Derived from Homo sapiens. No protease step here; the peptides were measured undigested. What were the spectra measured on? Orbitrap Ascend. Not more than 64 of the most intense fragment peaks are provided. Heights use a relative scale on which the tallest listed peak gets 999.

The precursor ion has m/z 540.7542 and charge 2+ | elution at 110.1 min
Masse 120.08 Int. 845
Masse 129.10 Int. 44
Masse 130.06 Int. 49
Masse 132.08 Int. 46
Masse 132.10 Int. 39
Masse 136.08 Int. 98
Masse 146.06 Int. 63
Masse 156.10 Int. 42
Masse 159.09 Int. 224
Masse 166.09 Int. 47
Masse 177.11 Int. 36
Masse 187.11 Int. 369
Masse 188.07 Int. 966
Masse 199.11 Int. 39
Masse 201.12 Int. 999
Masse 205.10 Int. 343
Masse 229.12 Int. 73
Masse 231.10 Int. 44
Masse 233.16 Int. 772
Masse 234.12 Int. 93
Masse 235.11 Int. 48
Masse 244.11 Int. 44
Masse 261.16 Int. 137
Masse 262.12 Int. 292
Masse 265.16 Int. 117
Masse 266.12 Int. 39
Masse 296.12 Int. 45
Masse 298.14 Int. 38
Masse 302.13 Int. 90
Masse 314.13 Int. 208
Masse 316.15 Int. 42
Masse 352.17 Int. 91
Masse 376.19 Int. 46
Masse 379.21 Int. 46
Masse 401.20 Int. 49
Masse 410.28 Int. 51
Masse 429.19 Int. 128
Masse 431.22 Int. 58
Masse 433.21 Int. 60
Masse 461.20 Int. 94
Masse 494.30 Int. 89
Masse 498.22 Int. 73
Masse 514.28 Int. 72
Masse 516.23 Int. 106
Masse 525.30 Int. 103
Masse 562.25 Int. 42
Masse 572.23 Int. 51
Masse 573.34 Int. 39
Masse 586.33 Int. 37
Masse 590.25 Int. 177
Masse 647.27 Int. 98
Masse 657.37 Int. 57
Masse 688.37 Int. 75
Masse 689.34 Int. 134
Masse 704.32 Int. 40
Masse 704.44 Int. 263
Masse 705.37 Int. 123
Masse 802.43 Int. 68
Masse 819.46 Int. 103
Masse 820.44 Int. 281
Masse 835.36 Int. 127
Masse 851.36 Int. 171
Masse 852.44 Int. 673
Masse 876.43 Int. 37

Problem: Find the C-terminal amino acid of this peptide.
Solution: It is tryptophan (W).

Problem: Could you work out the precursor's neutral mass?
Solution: The m/z less the proton mass (1.00728), all multiplied by 2, is 1079.494 Da.

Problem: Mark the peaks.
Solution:
205.10,y1
352.17,y2
316.15,b3
516.23,b5
298.14,b3-H2O
498.22,b5-H2O
187.11,a2
302.13,internal TEA
120.08,imm(F)
159.09,imm(W)

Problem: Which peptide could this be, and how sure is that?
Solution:
1. DVTEAVNFW	98%
Another precursor seems to contribute: FLDPIKAYL (2+, m/z 540.31): y1 132.10, b2 261.16, b3 376.19, y4 494.30, y6 704.44, y7 819.46